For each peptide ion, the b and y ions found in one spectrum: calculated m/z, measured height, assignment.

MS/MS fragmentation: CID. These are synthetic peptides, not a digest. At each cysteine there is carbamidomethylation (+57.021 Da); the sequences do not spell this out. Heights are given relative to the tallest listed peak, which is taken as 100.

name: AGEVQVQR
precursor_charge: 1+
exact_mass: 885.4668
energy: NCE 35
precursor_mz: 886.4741
x: [629.373,584.304,357.177,485.235,712.362,402.246,530.305,758.416,815.437,258.108,303.178]
y: [100,12,9,9,7,4,4,4,3,2,2]
ion: ["y5","b6","b4","b5","b7","y3","y4","y6","y7","b3","y2"]

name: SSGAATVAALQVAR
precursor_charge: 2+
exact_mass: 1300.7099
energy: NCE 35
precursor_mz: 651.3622
x: [728.441,473.283,657.404,586.367,928.557,827.510,574.283,829.441,345.224,1056.568,999.595,1127.605,957.500,716.357,246.156,374.167,475.215,303.130,564.330]
y: [100,41,39,32,32,29,20,17,15,14,13,12,11,10,9,6,6,4,3]
ion: ["y7","y4","y6","y5","y9","y8","b7","b10","y3","b12","y10","b13","b11","b9","y2","b5","b6","b4","y12^2"]

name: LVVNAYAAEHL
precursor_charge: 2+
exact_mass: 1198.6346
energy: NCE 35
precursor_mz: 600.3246
x: [987.489,703.341,494.248,888.421,540.278,469.241,398.203,774.378,213.160,534.777,497.308,543.783,802.446,660.372,312.228,731.409,269.161,931.488,426.271,444.714,1086.558,270.642,1068.547]
y: [100,81,66,64,37,36,33,29,28,27,24,15,14,13,11,11,10,8,7,7,4,2,2]
ion: ["y9","y6","y9^2","y8","y5","y4","y3","y7","b2","b10^2","b5","y10^2","b8","b6","b3","b7","y2","b9","b4","y8^2","y10","y5^2","b10"]

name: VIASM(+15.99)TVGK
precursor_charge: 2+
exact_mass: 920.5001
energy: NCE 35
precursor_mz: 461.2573
x: [709.355,213.160,638.318,284.197,204.134,355.181,718.380,411.723,551.286,822.439]
y: [100,26,10,4,3,3,3,2,2,2]
ion: ["y7","b2","y6","b3","y2","y7^2","b7","y8^2","y5","y8"]